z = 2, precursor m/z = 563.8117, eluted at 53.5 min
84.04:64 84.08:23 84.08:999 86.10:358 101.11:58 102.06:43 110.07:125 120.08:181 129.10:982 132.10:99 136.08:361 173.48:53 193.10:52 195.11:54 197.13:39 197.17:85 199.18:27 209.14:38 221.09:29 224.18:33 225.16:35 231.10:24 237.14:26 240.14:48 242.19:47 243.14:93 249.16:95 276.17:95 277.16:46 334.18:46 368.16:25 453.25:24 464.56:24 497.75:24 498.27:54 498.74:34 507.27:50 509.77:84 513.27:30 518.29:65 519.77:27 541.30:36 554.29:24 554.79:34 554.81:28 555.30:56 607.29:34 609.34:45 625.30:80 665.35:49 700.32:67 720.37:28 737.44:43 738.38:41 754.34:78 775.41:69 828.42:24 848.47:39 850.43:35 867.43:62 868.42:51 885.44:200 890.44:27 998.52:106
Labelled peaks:
| m/z | ion |
|---|---|
| 132.10 | y1 +L |
| 518.29 | y4 +KEE |
| 665.35 | y5 +F |
| 828.42 | y6 +Y |
| 885.44 | y7 +G |
| 998.52 | y8 +L |
| 242.19 | b2 +KL |
| 609.34 | b5 +GYF |
| 737.44 | b6 +K |
| 498.27 | b8^2 +EE |
| 243.14 | y2-H2O |
| 867.43 | y7-H2O |
| 868.42 | y7-NH3 |
| 224.18 | b2-H2O |
| 225.16 | b2-NH3 |
| 848.47 | b7-H2O |
| 101.11 | a1 |
| 554.81 | p-H2O^2 |
| 555.30 | p-NH3^2 |
| 334.18 | internal LGY |
| 368.16 | internal GYF |
| 84.04 | imm E-H2O |
| 84.08 | imm K-NH3 |
| 86.10 | imm L/I |
| 102.06 | imm E |
| 120.08 | imm F |
| 136.08 | imm Y |
Putative IDs: {"KLGYFKEEL": "very strong"}
Molecular formula: C54H83N11O15; Theoretical neutral mass: 1125.6070 Da; Share of listed intensity explained: 55%; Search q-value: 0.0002; Protein match: Rab-3A-interacting protein (RAB3IP, Q96QF0); Residues: 468-476; Organism: Homo sapiens

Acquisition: organism=Homo sapiens. Experimental condition: run type: fraction series; strain: SK-N-MC expressing HLA-A*02:01; material: cells; health: Ewing sarcoma; treatment: interferon gamma; dose: 100 IU/mL; time: 24 h; extract: HLA class I peptides (bb7.2 immunoprecipitation); fraction: 1. These are peptides measured without any protease digest. Precursors were fragmented using HCD; instrument: Orbitrap Fusion.